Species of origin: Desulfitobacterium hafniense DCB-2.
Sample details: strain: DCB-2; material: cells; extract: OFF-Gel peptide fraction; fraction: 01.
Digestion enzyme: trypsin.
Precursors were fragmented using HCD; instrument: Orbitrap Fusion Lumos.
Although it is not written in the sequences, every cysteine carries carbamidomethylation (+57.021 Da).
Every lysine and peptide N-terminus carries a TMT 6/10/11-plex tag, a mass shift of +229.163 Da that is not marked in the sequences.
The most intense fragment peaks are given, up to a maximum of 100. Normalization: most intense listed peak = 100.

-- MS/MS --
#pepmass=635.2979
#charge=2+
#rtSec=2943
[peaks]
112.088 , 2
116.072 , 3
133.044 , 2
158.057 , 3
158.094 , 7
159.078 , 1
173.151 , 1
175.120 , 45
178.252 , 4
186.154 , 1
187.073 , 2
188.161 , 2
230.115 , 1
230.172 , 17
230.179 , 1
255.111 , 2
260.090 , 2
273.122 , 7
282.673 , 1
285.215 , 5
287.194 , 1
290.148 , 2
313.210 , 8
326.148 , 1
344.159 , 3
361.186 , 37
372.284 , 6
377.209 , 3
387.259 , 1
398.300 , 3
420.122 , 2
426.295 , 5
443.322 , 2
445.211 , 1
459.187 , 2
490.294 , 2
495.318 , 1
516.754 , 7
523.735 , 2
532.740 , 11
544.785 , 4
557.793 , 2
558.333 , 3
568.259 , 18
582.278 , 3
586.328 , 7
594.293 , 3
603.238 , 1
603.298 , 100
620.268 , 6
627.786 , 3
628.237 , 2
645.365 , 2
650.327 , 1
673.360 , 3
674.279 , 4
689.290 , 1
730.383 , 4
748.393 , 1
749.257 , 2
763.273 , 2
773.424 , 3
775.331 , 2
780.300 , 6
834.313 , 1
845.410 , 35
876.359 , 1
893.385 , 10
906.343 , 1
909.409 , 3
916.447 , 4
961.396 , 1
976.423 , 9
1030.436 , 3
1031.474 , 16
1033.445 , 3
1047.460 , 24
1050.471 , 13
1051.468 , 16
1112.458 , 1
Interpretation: M[Oxidation]LCSGDADR
Confidence in the match: secure, 99%
Mods: oxidation on M1 | Chemical formula: C46[13C]4H85N14[15N]O19S2 | Precursor mass error: +9.5 ppm | Share of listed intensity explained: 63% | Backbone bonds with an ion: 6 of 8 | Neutral mass: 1268.581 Da
Interpreted peaks:
175.12 y1
290.15 y2
361.19 y3
620.27 y6
780.30 y7
893.39 y8
377.21 b1
490.29 b2
650.33 b3
909.41 b6
158.09 y1-17
273.12 y2-17
344.16 y3-17
459.19 y4-17
603.24 y6-17
763.27 y7-17
876.36 y8-17
426.30 b2-64
586.33 b3-64
673.36 b4-64
730.38 b5-64
845.41 b6-64
916.45 b7-64
1031.47 b8-64
603.30 precursor-64^2
260.09 internal SGD
420.12 internal CSGD
112.09 imm R-17
133.04 imm C(cam)
230.17 cleaved tag